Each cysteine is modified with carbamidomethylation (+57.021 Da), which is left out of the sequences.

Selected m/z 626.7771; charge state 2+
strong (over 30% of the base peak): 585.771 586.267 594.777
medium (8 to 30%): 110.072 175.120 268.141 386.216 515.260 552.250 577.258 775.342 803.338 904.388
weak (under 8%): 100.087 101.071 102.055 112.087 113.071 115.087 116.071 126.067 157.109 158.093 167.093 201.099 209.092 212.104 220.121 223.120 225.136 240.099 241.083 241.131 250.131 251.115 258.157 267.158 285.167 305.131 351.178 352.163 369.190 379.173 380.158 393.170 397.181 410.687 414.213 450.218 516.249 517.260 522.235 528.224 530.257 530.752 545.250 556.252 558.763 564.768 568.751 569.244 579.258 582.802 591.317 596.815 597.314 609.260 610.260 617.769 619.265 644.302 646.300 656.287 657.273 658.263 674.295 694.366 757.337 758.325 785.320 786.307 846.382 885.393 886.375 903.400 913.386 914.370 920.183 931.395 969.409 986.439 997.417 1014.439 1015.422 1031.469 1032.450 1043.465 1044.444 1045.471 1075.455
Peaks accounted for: 175.120 = y1 | 450.218 = y3 | 579.258 = y4 | 285.167 = b2 | 414.213 = b3 | 545.250 = b4 | 674.295 = b5 | 803.338 = b6 | 931.395 = b7 | 157.109 = y1-H2O | 158.093 = y1-NH3 | 258.157 = y2-CH4SO | 305.131 = y2-NH3 | 515.260 = y4-CH4SO | 644.302 = y5-CH4SO | 904.388 = y7-CH4SO | 267.158 = b2-H2O | 268.141 = b2-NH3 | 397.181 = b3-NH3 | 528.224 = b4-NH3 | 656.287 = b5-H2O | 657.273 = b5-NH3 | 785.320 = b6-H2O | 786.307 = b6-NH3 | 393.170 = b6-H2O++ | 913.386 = b7-H2O | 914.370 = b7-NH3 | 1014.439 = b8-CH4SO | 101.071 = a1 | 386.216 = a3 | 517.260 = a4 | 646.300 = a5 | 775.342 = a6 | 903.400 = a7 | 594.777 = precursor-CH4SO++ | 617.769 = precursor-H2O++ | 102.055 = immonium E | 112.087 = immonium R-NH3
Best hit: QREMEEQM[+15.9949]R (99%)
Calculated monoisotopic mass: 1251.5336 Da
Precursor mass error: +4.8 ppm
Matched intensity: 55%
Bond coverage: 7 of 8
Protein: Splicing factor, proline- and glutamine-rich (SFPQ, P23246)
Location: 582-590
Stretches of unproven order: Q1-R2

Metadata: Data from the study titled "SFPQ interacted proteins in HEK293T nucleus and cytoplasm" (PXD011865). Taxonomy: Homo sapiens. The study examines how the splicing factor SFPQ supports EMCV replication, including its relocation to the cytoplasm and interaction with ribosomal proteins. Endogenous SFPQ was immunoprecipitated from nuclear and cytoplasmic fractions of HEK293T cells, and interacting proteins were identified by mass spectrometry. The sample: strain: HEK293T; material: nuclear fraction; extract: anti-SFPQ immunoprecipitation. Protein cleavage by trypsin. For these measurements the instrument was LTQ Orbitrap Elite and fragmentation was done by HCD.